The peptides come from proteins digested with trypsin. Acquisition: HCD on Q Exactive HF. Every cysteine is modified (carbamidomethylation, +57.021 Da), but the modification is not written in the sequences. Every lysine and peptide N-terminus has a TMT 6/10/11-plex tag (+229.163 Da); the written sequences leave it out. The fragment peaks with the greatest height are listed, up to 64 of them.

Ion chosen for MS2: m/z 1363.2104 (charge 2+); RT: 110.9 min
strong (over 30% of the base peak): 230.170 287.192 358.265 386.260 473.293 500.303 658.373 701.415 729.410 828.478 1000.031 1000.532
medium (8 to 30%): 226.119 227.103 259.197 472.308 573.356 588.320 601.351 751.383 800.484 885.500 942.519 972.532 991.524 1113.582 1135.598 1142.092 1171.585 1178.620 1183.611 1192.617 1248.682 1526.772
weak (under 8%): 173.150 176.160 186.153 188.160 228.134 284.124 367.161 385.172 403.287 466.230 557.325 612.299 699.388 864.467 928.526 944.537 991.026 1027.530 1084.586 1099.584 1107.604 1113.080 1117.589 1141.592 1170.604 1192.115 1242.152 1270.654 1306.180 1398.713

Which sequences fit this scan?
GVNTGAVGSYIYDKDPEGTVQP
Estimated probability: 99%

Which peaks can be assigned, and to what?
b1 (287.19), b2 (386.26), b3 (500.30), b4 (601.35), b5 (658.37), b6 (729.41), b7 (828.48), b8 (885.50), b9 (972.53), b10 (1135.60), b11 (1248.68), b13 (1526.77), b14^2+ (942.52), b15^2+ (1000.03), b17^2+ (1113.08), b18^2+ (1141.59), b19^2+ (1192.12), y2-H2O (226.12), y2-NH3 (227.10), y6-H2O (612.30), b10-H2O (1117.59), b15-H2O^2+ (991.03), b15-NH3^2+ (991.52), b19-NH3^2+ (1183.61), a1 (259.20), a2 (358.27), a3 (472.31), a4 (573.36), a6 (701.42), a7 (800.48), a9 (944.54), a10 (1107.60), int. VQ (228.13), int. PEG (284.12), int. PEGT (385.17), int. DK (473.29), int. DKD (588.32), int. KDPE (699.39), int. YDKD (751.38), whole tag (230.17), b15^2+ isotope (1000.53), b17^2+ isotope (1113.58), b18^2+ isotope (1142.09), b19^2+ isotope (1192.62)

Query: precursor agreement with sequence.
From the calculated m/z, 1363.2079, an error of +1.8 ppm follows.

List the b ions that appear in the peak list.
b1, b2, b3, b4, b5, b6, b7, b8, b9, b10, b11, b13, b14, b15, b17, b18 and b19.